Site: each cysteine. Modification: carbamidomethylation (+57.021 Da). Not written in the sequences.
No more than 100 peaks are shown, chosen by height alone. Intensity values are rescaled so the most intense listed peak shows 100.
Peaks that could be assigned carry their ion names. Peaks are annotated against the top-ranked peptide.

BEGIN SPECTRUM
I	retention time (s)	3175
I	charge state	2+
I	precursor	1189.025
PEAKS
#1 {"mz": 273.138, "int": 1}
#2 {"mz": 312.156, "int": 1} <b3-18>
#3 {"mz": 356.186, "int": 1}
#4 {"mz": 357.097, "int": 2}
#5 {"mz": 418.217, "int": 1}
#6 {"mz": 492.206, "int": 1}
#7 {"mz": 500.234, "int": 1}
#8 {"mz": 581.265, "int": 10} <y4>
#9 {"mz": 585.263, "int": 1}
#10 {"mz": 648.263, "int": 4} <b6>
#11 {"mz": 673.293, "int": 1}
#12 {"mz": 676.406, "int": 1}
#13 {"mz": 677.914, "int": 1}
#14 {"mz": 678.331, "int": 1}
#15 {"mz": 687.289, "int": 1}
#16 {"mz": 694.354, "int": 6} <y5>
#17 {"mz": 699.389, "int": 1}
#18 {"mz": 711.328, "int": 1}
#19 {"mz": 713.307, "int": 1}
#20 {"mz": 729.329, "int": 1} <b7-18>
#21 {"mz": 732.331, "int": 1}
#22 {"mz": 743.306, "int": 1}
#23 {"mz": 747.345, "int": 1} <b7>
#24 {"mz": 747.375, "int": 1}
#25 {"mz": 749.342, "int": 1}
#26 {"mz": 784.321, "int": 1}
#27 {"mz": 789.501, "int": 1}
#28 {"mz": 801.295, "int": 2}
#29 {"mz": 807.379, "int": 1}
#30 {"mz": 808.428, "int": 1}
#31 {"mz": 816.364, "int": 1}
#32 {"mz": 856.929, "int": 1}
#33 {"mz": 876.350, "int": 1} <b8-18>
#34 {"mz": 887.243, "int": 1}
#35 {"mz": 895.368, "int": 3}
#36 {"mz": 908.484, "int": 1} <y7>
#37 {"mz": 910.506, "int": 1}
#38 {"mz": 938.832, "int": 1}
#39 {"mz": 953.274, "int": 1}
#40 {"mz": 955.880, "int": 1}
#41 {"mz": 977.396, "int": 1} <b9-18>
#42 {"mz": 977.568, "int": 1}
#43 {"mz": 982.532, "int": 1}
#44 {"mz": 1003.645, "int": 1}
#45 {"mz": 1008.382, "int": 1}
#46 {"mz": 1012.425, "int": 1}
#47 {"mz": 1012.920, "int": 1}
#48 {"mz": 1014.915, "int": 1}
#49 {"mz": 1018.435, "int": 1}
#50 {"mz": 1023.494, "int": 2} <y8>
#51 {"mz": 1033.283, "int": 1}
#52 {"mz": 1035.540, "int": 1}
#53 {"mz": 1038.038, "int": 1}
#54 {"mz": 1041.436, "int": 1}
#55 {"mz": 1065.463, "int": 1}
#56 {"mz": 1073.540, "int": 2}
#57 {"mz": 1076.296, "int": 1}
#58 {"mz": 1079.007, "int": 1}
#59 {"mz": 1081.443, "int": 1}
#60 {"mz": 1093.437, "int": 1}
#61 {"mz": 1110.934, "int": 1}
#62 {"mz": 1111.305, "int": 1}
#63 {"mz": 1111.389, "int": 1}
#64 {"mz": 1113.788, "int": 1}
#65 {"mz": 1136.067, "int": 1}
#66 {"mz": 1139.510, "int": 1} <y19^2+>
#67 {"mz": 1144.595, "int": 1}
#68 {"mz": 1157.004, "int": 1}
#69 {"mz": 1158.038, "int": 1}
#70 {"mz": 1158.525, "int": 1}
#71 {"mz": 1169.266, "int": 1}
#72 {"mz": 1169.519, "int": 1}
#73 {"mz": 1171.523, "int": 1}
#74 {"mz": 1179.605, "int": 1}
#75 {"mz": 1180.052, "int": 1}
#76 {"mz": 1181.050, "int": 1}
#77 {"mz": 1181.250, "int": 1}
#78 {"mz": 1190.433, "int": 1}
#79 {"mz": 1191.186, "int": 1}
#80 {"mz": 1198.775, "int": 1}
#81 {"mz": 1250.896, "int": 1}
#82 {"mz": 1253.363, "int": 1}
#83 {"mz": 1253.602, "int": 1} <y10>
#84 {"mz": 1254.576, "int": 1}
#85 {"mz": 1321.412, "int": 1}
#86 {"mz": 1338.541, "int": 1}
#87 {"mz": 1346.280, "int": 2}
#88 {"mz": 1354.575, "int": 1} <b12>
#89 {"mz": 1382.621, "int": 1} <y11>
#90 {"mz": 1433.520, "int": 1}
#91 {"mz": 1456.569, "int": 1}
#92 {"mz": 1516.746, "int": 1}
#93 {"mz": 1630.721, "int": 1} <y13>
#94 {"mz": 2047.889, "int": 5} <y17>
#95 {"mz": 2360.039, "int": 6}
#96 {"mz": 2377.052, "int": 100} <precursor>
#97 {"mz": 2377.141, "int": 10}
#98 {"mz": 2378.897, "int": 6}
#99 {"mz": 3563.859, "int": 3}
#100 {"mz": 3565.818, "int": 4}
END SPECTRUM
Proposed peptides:
* VTECGTVM[Oxidation]TEETDTIIYENR, probability 90%
Modifications: oxidation on M8 | Share of listed intensity explained: 56% | Cleavages seen: 10 of 19 | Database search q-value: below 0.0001 | Order taken from the database: T2-E3, C4-T6, M8-T9, E11-T12, T14-I15, Y17-R20

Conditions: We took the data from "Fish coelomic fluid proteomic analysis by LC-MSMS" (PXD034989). Peptides were produced with trypsin as the protease. Acquisition was done on timsTOF Pro.